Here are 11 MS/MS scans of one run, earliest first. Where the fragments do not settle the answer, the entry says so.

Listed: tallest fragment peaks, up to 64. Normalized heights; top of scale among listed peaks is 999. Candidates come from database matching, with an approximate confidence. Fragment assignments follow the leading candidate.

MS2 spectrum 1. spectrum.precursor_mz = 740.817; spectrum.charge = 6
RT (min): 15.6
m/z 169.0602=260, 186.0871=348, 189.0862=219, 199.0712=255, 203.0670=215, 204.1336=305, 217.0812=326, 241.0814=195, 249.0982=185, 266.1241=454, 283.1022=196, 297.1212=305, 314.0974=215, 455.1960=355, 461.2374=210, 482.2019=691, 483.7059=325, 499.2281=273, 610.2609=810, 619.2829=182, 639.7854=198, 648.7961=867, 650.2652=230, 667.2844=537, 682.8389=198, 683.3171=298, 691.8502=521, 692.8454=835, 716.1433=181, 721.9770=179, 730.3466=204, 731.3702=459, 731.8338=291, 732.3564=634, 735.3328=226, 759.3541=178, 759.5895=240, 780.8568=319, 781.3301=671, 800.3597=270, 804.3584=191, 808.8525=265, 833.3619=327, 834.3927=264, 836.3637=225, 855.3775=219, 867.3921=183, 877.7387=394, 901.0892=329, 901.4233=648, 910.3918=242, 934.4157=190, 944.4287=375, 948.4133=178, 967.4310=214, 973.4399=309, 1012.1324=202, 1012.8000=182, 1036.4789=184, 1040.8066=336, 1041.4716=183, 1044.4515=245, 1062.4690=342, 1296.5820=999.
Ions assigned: 204.1336 (y2) | 249.0982 (b2-NH3) | 266.1241 (b2) | 297.1212 (b5-NH3(2+)) | 455.1960 (b8(2+)) | 461.2374 (y4) | 482.2019 (b4) | 483.7059 (b9(2+)) | 610.2609 (b5) | 639.7854 (y11-H2O(2+)) | 648.7961 (y11(2+)) | 650.2652 (b6-NH3) | 667.2844 (b6) | 781.3301 (b7) | 1044.4515 (y9-H2O) | 1062.4690 (y9) | 1296.5820 (y11)
Plausible peptides:
- HQSEQGNQGQES(ph)DSEAEGEDKAAGSKEHIPHTEQQDQEGK - outside chance, 35%
- HQSEQGNQGQESDS(ph)EAEGEDKAAGSKEHIPHTEQQDQEGK - outside chance, 30%
- HQSEQGNQGQESDSEAEGEDKAAGS(ph)KEHIPHTEQQDQEGK - outside chance, 25%
Same sequence; the site is what is uncertain.

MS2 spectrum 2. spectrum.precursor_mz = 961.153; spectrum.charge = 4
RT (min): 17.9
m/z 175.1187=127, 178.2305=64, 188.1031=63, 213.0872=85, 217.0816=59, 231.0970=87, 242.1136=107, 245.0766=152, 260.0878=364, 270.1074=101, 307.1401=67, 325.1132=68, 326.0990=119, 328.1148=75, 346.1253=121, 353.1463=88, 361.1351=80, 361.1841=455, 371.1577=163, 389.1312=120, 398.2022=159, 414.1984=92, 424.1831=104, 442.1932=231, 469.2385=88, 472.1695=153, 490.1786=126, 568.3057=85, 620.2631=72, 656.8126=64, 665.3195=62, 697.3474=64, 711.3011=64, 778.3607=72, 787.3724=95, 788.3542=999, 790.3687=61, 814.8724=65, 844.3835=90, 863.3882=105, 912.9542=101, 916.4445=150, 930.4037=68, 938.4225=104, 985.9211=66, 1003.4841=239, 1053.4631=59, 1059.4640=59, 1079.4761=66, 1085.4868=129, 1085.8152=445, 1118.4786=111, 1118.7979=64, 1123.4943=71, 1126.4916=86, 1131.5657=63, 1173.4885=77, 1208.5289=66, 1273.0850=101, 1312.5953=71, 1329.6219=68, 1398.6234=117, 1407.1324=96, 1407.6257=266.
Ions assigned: 175.1187 (y1) | 213.0872 (internal-ET-H2O) | 217.0816 (internal-SE) | 231.0970 (internal-ET) | 242.1136 (internal-PGS) | 245.0766 (internal-DE) | 260.0878 (b3) | 270.1074 (internal-PGD) | 328.1148 (internal-DET-H2O) | 346.1253 (internal-DET) | 361.1351 (a4) | 361.1841 (y3) | 371.1577 (internal-PGSE) | 389.1312 (b4) | 398.2022 (internal-PGDK) | 442.1932 (internal-PGSEA) | 469.2385 (internal-PGDKA) | 472.1695 (b5-H2O) | 490.1786 (b5) | 568.3057 (internal-PGDKAV) | 620.2631 (y6) | 665.3195 (y13-H3PO4(2+)) | 788.3542 (y8) | 844.3835 (y16-H3PO4(2+)) | 916.4445 (y9) | 930.4037 (y18-H3PO4(2+)) | 1003.4841 (y10) | 1131.5657 (y11) | 1208.5289 (y23-H3PO4(2+)) | 1407.1324 (y27-H3PO4(2+)) | 1407.6257 (y27-H3PO4(2+) iso1)
Plausible peptides:
- SGDETPGSEAPGDKAVEEQGDDQDS(ph)EKSKPAGSDGER - probable, 90%

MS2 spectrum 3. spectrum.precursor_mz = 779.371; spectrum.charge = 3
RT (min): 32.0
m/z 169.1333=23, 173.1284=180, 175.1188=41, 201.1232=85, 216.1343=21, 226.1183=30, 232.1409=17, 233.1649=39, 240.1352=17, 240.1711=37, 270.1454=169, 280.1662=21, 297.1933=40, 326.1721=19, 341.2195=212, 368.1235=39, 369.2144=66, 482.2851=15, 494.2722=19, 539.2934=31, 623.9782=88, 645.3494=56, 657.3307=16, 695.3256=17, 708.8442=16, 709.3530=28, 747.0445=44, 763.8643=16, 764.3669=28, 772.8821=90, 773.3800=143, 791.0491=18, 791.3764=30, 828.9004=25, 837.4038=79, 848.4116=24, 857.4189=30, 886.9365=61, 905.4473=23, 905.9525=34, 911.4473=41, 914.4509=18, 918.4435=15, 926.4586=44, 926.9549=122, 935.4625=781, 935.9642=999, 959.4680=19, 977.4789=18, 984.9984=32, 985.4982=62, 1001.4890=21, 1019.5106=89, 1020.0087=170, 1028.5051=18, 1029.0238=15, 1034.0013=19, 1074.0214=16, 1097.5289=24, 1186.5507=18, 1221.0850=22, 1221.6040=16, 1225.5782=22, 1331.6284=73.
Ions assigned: 173.1284 (a2) | 175.1188 (y1) | 201.1232 (b2) | 232.1409 (y2) | 270.1454 (b3-H3PO4) | 326.1721 (internal-PVE) | 368.1235 (b3) | 369.2144 (b4-H3PO4) | 482.2851 (y4) | 539.2934 (internal-PVEGR) | 645.3494 (y5) | 764.3669 (y13-NH3(2+)) | 772.8821 (y13(2+)) | 773.3800 (y13(2+) iso1) | 837.4038 (y14(2+)) | 886.9365 (y15(2+)) | 911.4473 (y7) | 926.4586 (y16-H2O(2+)) | 926.9549 (y16-NH3(2+)) | 935.4625 (y16(2+)) | 935.9642 (y16(2+) iso1) | 984.9984 (y17(2+)) | 985.4982 (y17(2+) iso1) | 1019.5106 (y18-H3PO4(2+)) | 1020.0087 (y18-H3PO4(2+) iso1) | 1097.5289 (y9) | 1331.6284 (y11)
Plausible peptides:
- TVS(ph)VPVEGRPHGEHEYHLGR - secure, 98%

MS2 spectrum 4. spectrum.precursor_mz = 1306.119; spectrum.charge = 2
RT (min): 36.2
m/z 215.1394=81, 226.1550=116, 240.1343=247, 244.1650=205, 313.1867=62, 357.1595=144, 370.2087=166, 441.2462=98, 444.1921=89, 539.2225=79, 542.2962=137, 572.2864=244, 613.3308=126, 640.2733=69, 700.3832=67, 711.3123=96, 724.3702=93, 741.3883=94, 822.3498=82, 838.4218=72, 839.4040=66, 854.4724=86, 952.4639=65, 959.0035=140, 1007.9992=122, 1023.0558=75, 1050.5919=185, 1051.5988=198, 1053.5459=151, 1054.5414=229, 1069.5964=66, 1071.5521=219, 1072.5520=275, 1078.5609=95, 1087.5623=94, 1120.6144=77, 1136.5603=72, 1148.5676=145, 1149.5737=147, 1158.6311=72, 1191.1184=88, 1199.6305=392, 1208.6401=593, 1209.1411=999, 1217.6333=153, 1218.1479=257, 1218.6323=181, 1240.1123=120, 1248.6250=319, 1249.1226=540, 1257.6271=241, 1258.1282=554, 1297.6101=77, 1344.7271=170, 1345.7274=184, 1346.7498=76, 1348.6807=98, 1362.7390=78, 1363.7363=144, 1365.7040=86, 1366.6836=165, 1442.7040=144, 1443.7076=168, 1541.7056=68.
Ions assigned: 215.1394 (a2) | 226.1550 (y2-H2O) | 244.1650 (y2) | 313.1867 (y3-H3PO4) | 357.1595 (internal-PMQ) | 370.2087 (y4-H3PO4) | 441.2462 (y5-H3PO4) | 444.1921 (internal-PMQS) | 539.2225 (y5) | 542.2962 (y6-H3PO4) | 572.2864 (internal-PMQSK) | 613.3308 (y7-H3PO4) | 640.2733 (y6) | 711.3123 (y7) | 741.3883 (y8-H3PO4) | 822.3498 (y8-NH3) | 838.4218 (b7-H2O) | 839.4040 (b7-NH3) | 854.4724 (y9-H3PO4) | 952.4639 (y9) | 1050.5919 (y11-H3PO4) | 1051.5988 (y11-H3PO4 iso1) | 1053.5459 (b9-H2O) | 1054.5414 (b9-NH3) | 1071.5521 (b9) | 1072.5520 (b9 iso1) | 1148.5676 (y11) | 1149.5737 (y11 iso1) | 1297.6101 (precursor-NH3(2+)) | 1365.7040 (b12-H3PO4) | 1442.7040 (y14-H3PO4) | 1443.7076 (y14-H3PO4 iso1)
Plausible peptides:
- ELEKPMQSKPQS(ph)PVIQATAGS(ph)PK - probable, 85%

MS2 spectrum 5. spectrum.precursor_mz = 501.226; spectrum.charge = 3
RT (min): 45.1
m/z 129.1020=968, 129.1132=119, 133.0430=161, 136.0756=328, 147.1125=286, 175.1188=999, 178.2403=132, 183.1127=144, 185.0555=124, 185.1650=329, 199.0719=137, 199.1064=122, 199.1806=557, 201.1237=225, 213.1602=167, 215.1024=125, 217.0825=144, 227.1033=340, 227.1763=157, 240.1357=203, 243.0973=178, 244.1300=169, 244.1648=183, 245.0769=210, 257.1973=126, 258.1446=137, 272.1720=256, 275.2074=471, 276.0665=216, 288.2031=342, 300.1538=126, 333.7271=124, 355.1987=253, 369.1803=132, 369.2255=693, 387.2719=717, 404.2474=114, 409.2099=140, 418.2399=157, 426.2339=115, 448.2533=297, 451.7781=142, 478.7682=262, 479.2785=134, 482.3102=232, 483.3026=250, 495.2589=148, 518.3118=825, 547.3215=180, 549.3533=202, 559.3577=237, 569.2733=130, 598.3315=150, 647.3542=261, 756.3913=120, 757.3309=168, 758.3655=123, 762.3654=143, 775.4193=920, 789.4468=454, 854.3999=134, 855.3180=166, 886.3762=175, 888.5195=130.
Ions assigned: 129.1132 (imm R) | 175.1188 (y1) | 227.1033 (b2-NH3) | 244.1300 (b2) | 288.2031 (y2) | 387.2719 (y3) | 426.2339 (b4-H2O) | 518.3118 (y4) | 647.3542 (y5) | 757.3309 (b7-H3PO4) | 855.3180 (b7) | 886.3762 (b8-H3PO4)
Plausible peptides:
- KDSIS(ph)EDEMVLR - favoured, 65%
- KDS(ph)ISEDEMVLR - outside chance, 35%
Same sequence; the site is what is uncertain.

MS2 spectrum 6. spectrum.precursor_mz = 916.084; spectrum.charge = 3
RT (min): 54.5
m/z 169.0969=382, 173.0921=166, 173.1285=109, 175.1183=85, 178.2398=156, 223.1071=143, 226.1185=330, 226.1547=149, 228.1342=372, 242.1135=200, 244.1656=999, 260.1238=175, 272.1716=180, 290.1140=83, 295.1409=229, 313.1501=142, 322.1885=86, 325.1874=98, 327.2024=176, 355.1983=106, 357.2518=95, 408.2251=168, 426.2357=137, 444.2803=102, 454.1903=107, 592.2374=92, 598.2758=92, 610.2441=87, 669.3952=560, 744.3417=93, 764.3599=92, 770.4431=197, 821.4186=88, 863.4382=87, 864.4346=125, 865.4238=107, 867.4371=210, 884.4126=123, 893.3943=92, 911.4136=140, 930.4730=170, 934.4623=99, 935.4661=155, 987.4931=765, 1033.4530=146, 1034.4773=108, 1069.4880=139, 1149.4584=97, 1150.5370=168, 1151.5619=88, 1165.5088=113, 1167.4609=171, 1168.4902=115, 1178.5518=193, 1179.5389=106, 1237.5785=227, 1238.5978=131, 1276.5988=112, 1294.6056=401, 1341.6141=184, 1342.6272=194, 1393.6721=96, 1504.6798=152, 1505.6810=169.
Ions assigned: 169.0969 (internal-PA) | 173.0921 (b2) | 226.1185 (internal-PQ) | 226.1547 (y2-H2O) | 228.1342 (internal-AVG) | 242.1135 (b3-H2O) | 244.1656 (y2) | 260.1238 (b3) | 295.1409 (internal-PQS-H2O) | 313.1501 (internal-PQS) | 325.1874 (internal-PAVG) | 355.1983 (b4-H2O) | 357.2518 (y3) | 426.2357 (internal-PQSL) | 444.2803 (y4) | 669.3952 (y6) | 770.4431 (y7) | 930.4730 (y8) | 987.4931 (y9) | 1150.5370 (y10) | 1167.4609 (b12-H2O) | 1237.5785 (y11) | 1238.5978 (y25-H3PO4(2+)) | 1276.5988 (y12-H2O) | 1294.6056 (y12) | 1393.6721 (y13)
Plausible peptides:
- TASISSS(ph)PSEGTPAVGSYGC(cam)TPQSLPK - uncertain, 55%
- TASISS(ph)SPSEGTPAVGSYGC(cam)TPQSLPK - outside chance, 15%
- TASISSSPSEGT(ph)PAVGSYGC(cam)TPQSLPK - outside chance, 15%
- TASISSSPS(ph)EGTPAVGSYGC(cam)TPQSLPK - outside chance, 10%
Same sequence; the site is what is uncertain.

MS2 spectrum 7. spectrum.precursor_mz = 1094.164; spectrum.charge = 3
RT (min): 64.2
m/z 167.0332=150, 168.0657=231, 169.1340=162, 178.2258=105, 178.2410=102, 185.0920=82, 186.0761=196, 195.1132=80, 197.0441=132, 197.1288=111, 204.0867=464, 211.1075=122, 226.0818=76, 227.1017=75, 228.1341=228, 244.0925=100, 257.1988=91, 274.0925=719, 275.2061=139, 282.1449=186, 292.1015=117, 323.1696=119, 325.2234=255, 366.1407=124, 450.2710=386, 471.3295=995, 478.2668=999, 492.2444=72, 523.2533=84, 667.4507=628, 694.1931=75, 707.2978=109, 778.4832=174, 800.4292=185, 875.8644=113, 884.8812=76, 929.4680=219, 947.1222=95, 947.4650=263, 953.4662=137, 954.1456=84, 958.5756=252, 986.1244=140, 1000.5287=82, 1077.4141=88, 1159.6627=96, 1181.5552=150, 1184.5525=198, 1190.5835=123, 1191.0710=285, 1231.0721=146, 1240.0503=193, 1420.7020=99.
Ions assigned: 211.1075 (b2-NH3) | 228.1341 (b2) | 257.1988 (y2-H2O) | 275.2061 (y2) | 323.1696 (internal-QPP) | 325.2234 (internal-PVK) | 471.3295 (y4) | 523.2533 (internal-PPGAEA) | 667.4507 (y6) | 778.4832 (y7-NH3) | 958.5756 (y8) | 1240.0503 (y23-NH3(2+))
Plausible peptides:
- VQPPS(ph)PVPPGAEASDSSDDES(ph)LYQPVPVKK - outside chance, 10%
- VQPPS(ph)PVPPGAEASDSS(ph)DDESLYQPVPVKK - outside chance, 10%
- VQPPS(ph)PVPPGAEAS(ph)DSSDDESLYQPVPVKK - outside chance, 10%
- VQPPS(ph)PVPPGAEASDS(ph)SDDESLYQPVPVKK - outside chance, 10%
Same sequence; the site is what is uncertain.

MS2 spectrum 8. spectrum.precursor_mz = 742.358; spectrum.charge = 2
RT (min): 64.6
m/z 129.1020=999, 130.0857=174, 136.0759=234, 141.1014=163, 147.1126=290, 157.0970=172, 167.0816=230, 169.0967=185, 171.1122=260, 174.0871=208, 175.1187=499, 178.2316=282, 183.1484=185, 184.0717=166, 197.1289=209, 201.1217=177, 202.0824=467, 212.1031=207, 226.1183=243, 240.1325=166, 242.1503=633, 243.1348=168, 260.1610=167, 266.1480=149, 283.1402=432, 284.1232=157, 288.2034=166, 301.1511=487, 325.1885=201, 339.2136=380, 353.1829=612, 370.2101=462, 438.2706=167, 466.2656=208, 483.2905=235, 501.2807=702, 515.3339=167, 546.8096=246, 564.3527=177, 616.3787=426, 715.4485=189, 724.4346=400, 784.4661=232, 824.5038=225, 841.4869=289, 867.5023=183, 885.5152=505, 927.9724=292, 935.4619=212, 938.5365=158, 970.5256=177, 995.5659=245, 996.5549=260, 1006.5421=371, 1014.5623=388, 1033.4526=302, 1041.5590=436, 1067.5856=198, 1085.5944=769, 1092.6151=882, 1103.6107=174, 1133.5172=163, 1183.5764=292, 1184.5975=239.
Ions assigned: 174.0871 (a2) | 175.1187 (y1) | 184.0717 (b2-H2O) | 202.0824 (b2) | 283.1402 (b3-H2O) | 284.1232 (b3-NH3) | 288.2034 (y2) | 301.1511 (b3) | 515.3339 (y4) | 616.3787 (y5) | 715.4485 (y6) | 784.4661 (y7-H3PO4) | 885.5152 (y8-H3PO4) | 1014.5623 (y9-H3PO4) | 1085.5944 (y10-H3PO4) | 1183.5764 (y10)
Plausible peptides:
- NSVAETS(ph)VTNLLR - favoured, 80%
- NSVAET(ph)SVTNLLR - outside chance, 10%
Same sequence; the site is what is uncertain.

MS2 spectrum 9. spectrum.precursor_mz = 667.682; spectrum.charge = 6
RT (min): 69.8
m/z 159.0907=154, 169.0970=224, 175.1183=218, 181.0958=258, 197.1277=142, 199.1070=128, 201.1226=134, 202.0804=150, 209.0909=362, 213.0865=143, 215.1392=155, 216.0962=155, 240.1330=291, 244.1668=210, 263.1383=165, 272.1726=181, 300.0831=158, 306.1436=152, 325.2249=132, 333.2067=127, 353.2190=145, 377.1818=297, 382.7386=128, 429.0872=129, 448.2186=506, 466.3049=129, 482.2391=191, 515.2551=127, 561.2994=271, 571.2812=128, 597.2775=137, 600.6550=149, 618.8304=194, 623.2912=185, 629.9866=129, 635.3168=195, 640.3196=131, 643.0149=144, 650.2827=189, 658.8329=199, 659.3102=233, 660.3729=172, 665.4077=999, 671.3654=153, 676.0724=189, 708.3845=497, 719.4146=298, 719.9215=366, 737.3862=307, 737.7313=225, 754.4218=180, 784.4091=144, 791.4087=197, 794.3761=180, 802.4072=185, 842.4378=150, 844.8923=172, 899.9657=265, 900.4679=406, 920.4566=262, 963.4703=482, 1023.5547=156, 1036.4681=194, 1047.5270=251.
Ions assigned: 175.1183 (y1) | 181.0958 (a2) | 209.0909 (b2) | 240.1330 (internal-PAA) | 272.1726 (y2) | 306.1436 (b3) | 333.2067 (y6(2+)) | 353.2190 (internal-PAAL) | 377.1818 (b4) | 382.7386 (y7(2+)) | 448.2186 (b5) | 561.2994 (b6) | 643.0149 (y18(3+)) | 665.4077 (y6) | 708.3845 (y20(3+)) | 719.4146 (y14(2+)) | 719.9215 (y14(2+) iso1) | 737.3862 (y21(3+)) | 842.4378 (y16-H2O(2+)) | 899.9657 (y17(2+)) | 900.4679 (y17(2+) iso1)
Plausible peptides:
- (pyro)-QPPAALIKPASS(ph)PPSQSASPVKPPS(ph)PGTPALHVPAKPPR - uncertain, 40%
- (pyro)-QPPAALIKPAS(ph)SPPSQSASPVKPPS(ph)PGTPALHVPAKPPR - outside chance, 10%
- (pyro)-QPPAALIKPASSPPSQSAS(ph)PVKPPS(ph)PGTPALHVPAKPPR - outside chance, 10%
- (pyro)-QPPAALIKPASS(ph)PPSQSASPVKPPSPGT(ph)PALHVPAKPPR - outside chance, 5%
Same sequence; the site is what is uncertain.

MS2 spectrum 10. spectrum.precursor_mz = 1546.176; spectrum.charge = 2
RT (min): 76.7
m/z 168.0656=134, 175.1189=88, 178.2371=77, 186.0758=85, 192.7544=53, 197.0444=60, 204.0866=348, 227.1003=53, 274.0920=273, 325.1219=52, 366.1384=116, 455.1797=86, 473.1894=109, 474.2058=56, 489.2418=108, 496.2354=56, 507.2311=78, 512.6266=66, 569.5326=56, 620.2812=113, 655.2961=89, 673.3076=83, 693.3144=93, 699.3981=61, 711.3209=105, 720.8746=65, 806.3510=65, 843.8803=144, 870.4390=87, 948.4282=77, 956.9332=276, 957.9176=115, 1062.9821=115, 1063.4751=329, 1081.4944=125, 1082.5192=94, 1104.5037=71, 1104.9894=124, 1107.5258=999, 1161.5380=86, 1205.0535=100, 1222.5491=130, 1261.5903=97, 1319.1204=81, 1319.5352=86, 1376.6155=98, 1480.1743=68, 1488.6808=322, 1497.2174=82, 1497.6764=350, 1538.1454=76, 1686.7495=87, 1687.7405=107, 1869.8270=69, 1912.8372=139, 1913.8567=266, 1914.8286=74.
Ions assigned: 175.1189 (y1) | 455.1797 (b4-H2O) | 473.1894 (b4) | 489.2418 (y4) | 620.2812 (y5) | 655.2961 (b6-H2O) | 673.3076 (b6) | 843.8803 (y14(2+)) | 948.4282 (y16-NH3(2+)) | 956.9332 (y16(2+)) | 1062.9821 (y18(2+)) | 1081.4944 (b10-H3PO4) | 1104.5037 (y19-H3PO4(2+)) | 1107.5258 (y9) | 1222.5491 (y10) | 1488.6808 (y12) | 1686.7495 (y14) | 1687.7405 (y14 iso1) | 1912.8372 (y16) | 1913.8567 (y16 iso1)
Plausible peptides:
- ELDDISLT(ph)PDPEPTHEDPNYLMANER - probable, 85%

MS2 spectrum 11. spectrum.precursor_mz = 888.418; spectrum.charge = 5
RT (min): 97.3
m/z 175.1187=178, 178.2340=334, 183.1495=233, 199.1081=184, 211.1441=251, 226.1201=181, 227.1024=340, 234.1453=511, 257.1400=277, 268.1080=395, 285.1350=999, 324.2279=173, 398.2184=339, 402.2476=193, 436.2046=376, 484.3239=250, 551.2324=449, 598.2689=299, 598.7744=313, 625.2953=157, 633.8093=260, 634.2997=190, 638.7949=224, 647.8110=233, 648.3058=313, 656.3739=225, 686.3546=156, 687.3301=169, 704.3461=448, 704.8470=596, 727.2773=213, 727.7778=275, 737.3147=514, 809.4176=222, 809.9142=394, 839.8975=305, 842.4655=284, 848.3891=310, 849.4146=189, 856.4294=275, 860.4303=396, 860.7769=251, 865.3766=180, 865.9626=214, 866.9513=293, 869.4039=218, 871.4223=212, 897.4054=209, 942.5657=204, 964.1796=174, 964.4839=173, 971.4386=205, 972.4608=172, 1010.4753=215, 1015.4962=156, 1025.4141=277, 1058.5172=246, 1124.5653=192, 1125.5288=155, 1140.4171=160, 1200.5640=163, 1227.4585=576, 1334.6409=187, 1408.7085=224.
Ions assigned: 234.1453 (y2) | 257.1400 (a2) | 285.1350 (b2) | 324.2279 (internal-LPL) | 398.2184 (b3) | 436.2046 (y4) | 551.2324 (y5) | 598.2689 (b10(2+)) | 598.7744 (b10(2+) iso1) | 638.7949 (b11-H2O(2+)) | 647.8110 (b11(2+)) | 704.3461 (b12(2+)) | 704.8470 (b12(2+) iso1) | 727.2773 (y12(2+)) | 727.7778 (y12(2+) iso1) | 737.3147 (y6) | 809.4176 (b14(2+)) | 809.9142 (b14(2+) iso1) | 865.3766 (y7) | 865.9626 (b15(2+)) | 971.4386 (b8) | 1025.4141 (y8) | 1140.4171 (y9) | 1227.4585 (y10)
Plausible peptides:
- FHLNDLAC(cam)HSVLPLLLTSSHHNALLT(ph)PESDC(cam)QWDSDSK - outside chance, 35%
- FHLNDLAC(cam)HSVLPLLLTS(ph)SHHNALLTPESDC(cam)QWDSDSK - outside chance, 25%
- FHLNDLAC(cam)HSVLPLLLTSS(ph)HHNALLTPESDC(cam)QWDSDSK - outside chance, 15%
- FHLNDLAC(cam)HSVLPLLLT(ph)SSHHNALLTPESDC(cam)QWDSDSK - outside chance, 15%
Same sequence; the site is what is uncertain.

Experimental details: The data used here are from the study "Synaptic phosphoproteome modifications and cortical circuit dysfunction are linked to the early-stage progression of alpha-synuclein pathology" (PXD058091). The biological source of the sample is Mus musculus. The sample: strain: C57; material: sensorimotor cortex homogenate; treatment: monomeric alpha-synuclein (control); time: 3 months post-injection; extract: phosphopeptide enrichment (PolyMAC). The digestion used trypsin. Which instrument and fragmentation? Orbitrap Fusion Lumos and HCD.